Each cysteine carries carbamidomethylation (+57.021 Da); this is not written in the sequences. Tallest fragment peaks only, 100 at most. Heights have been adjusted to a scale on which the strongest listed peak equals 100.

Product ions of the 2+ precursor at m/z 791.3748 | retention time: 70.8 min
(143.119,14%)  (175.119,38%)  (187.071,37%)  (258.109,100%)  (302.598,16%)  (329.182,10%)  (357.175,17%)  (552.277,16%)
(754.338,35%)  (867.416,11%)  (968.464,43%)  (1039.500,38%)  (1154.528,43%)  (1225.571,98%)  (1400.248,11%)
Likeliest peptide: ADAVADATLSDVYDR
Match confidence: firm
Mods: none | Formula: C66H104N18O27 | Precursor mass error: +2.0 ppm | Matched intensity: 92% | Bond coverage: 10 of 14 | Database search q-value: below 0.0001 | Protein match: Tryptophan--tRNA ligase (trpS, A0AAJ5VDB3) | Residues the ladder does not order: A1-D2, S10-D11, V12-D14
Peak identities:
mz,ion
258.109,b3+
1225.571,y11+
968.464,y8+
1154.528,y10+
1039.500,y9+
175.119,y1+
187.071,b2+
754.338,y6+
357.175,b4+
552.277,y4+
867.416,y7+
329.182,a4+

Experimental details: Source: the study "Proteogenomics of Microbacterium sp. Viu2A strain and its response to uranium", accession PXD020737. The sample material stems from Microbacterium sp. The sample: strain: Viu2A. For digestion, trypsin was used. The instrument in this experiment was Q Exactive HF.